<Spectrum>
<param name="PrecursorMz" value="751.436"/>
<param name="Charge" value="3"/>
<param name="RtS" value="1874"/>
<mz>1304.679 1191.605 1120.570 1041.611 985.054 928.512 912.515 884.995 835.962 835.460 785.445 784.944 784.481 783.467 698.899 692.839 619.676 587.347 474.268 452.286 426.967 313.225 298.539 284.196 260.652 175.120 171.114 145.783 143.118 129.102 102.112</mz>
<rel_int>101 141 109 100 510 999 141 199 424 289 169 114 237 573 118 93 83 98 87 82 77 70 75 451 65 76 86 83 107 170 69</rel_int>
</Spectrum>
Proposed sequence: GLIISVTGDKDLKEPVLEAVR [99%]
Modified residues: none; Calculated mass: 2251.2787 Da; Intensity explained: 76%; Bonds covered: 12 of 20; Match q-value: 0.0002; Neutral mass: 2251.286 Da
Identified fragments:
y17 2+	928.512
y7	783.467
y18 2+	985.054
b3	284.196
y15 2+ 13C	835.962
y15 2+	835.460
y16 2+	884.995
y14 2+ 13C	785.445
y8	912.515
y12 2+	698.899
y14 2+	784.944
a2	143.118
y19 2+	1041.611
y5	587.347
y4	474.268
b2	171.114
y1	175.120
Probable second peptide in the scan: KALAAGIEDVVFDR [z=2] - b3 313.225, y10 1120.570, y11 1191.605, y12 1304.679

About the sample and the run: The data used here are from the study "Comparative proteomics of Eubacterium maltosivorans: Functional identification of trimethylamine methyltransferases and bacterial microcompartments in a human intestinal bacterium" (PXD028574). The sample was prepared from Eubacterium maltosivorans. Experimental condition: material: cells; medium: basal medium with 2.5 g/L peptone and 2.5 g/L yeast extract; time: late exponential phase. The protease used was trypsin. Fragmentation was carried out by HCD, with Orbitrap Exploris 480 as the instrument.